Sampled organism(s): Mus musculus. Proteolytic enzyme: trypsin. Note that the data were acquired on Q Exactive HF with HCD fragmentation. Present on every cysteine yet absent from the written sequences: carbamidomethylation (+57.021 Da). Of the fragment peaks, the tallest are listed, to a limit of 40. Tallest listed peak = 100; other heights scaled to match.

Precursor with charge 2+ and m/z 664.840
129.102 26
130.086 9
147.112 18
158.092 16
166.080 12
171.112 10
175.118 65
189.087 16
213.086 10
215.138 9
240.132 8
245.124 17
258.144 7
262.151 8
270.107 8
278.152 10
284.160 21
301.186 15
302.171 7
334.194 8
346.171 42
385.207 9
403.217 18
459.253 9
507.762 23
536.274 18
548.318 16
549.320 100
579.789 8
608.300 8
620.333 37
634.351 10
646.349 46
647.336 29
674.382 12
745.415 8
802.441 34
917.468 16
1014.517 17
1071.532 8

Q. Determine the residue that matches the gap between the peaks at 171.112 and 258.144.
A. Observed difference: 87.032. Matching residue: serine (S). Residue mass: 87.032.

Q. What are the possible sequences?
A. LGSGPDGAEEIKR, firm, 99%

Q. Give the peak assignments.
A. y1-NH3 (158.09), b2 (171.11), y1 (175.12), b3-H2O (240.13), b3 (258.14), int. GPD (270.11), y9²⁺ (507.76), y10²⁺ (536.27), y11²⁺ (579.79), y12²⁺ (608.30), y5 (674.38), y6 (745.42), y7 (802.44), y8 (917.47), y9 (1014.52), y10 (1071.53)